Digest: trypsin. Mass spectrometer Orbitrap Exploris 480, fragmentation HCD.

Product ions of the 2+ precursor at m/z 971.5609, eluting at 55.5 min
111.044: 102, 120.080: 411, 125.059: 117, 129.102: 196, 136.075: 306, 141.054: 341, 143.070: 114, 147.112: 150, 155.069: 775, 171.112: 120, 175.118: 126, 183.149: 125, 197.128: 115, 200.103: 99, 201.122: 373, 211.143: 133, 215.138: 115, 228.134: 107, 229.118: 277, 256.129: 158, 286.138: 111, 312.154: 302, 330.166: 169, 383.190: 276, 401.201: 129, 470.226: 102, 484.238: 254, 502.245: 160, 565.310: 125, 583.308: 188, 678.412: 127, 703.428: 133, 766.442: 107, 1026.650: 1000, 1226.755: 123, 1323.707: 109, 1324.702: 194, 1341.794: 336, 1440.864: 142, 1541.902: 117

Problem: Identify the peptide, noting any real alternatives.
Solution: DITATVDSIPLITASILAK
Estimated probability: 0.99

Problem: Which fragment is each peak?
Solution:
y1-H2O	129.102
y1	147.112
internal IP-CO	183.149
internal IT-H2O	197.128
a2	201.122
internal IP	211.143
internal IT	215.138
b2	229.118
b3-H2O	312.154
b3	330.166
b4-H2O	383.190
b4	401.201
b5-H2O	484.238
b5	502.245
b6-H2O	583.308
y7	703.428
y10	1026.650
y12	1226.755
y13	1341.794
y14	1440.864
y15	1541.902

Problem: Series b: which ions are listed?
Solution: b2, b3, b4 and b5.

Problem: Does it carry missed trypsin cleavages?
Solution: The peptide contains none.

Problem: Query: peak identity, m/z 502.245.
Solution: Assignment for m/z 502.245: b5, i.e. the first 5 residues (DITAT), charge 1+.

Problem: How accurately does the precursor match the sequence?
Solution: A theoretical m/z of 971.5590 puts the error at +2.0 ppm.